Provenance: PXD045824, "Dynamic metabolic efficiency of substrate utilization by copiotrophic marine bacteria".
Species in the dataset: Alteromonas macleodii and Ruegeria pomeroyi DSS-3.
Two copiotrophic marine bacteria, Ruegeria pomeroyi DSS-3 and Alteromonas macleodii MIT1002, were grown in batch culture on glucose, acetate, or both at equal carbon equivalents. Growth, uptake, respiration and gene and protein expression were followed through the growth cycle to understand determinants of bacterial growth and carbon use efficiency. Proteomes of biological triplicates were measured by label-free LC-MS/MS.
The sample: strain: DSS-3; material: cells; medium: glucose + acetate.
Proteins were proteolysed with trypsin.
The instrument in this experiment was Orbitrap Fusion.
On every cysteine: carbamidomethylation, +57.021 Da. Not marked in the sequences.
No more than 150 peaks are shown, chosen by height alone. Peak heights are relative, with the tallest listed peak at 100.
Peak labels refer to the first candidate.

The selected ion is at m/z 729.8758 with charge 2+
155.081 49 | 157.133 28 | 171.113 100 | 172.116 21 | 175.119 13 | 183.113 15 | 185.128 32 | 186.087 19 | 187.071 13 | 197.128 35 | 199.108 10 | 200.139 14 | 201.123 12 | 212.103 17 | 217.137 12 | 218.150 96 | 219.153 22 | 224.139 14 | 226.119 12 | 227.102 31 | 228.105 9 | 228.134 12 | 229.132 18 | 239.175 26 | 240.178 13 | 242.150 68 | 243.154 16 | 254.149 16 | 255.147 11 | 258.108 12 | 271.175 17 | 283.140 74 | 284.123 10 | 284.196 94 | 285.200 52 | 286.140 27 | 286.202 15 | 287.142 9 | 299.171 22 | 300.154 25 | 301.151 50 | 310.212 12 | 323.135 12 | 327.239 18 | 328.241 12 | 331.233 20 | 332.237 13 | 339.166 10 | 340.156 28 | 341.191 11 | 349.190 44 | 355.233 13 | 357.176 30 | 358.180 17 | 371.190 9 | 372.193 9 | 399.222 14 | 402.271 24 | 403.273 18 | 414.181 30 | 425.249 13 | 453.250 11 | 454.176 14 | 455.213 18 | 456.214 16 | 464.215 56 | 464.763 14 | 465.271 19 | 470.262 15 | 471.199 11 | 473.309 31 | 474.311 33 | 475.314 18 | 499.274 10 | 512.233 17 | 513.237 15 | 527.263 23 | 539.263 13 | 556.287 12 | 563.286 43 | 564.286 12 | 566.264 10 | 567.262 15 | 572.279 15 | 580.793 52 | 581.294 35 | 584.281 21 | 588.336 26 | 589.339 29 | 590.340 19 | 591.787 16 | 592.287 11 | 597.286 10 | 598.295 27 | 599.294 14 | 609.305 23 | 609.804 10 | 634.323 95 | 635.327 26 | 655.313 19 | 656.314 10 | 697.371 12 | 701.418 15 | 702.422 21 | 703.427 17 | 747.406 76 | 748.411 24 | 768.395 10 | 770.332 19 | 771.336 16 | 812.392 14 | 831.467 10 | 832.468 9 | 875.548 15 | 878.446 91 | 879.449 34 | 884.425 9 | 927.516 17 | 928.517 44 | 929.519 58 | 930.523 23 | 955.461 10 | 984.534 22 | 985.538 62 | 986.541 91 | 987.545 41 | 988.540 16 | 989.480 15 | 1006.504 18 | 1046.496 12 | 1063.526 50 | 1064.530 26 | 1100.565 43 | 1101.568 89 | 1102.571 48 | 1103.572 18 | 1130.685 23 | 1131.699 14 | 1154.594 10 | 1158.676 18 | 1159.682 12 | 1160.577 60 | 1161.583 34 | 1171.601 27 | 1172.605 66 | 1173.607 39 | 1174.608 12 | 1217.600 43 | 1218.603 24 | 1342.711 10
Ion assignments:
mz,ion
218.15,y2 +AK
349.19,y3 +M
464.22,y4 +D
563.29,y5 +V
634.32,y6 +A
747.41,y7 +I
878.45,y8 +M
1006.50,y9 +Q
1063.53,y10 +G
1160.58,y11 +P
580.79,y11++
1217.60,y12 +G
609.31,y12++
242.15,b3 +GAL
299.17,b4 +G
453.25,b6 +PG
200.14,y2-H2O
201.12,y2-NH3
989.48,y9-NH3
1046.50,y10-NH3
572.28,y11-NH3++
224.14,b3-H2O
271.18,a4
425.25,a6
212.10,internal GPG
283.14,internal PGQ
284.20,internal IAV
286.14,internal AVD
399.22,internal IAVD
414.18,internal PGQM
527.26,internal PGQMI
219.15,y2 M+1
243.15,b3 M+1
287.14,internal AVD M+1
564.29,y5 M+1
581.29,y11++ M+1
609.80,y12++ M+1
635.33,y6 M+1
748.41,y7 M+1
879.45,y8 M+1
1064.53,y10 M+1
1161.58,y11 M+1
1218.60,y12 M+1
Leading candidate: GALGPGQMIAVDMAK
Confidence in the match: almost certain
Formula: C62H107N17O19S2
Matched intensity: 39%
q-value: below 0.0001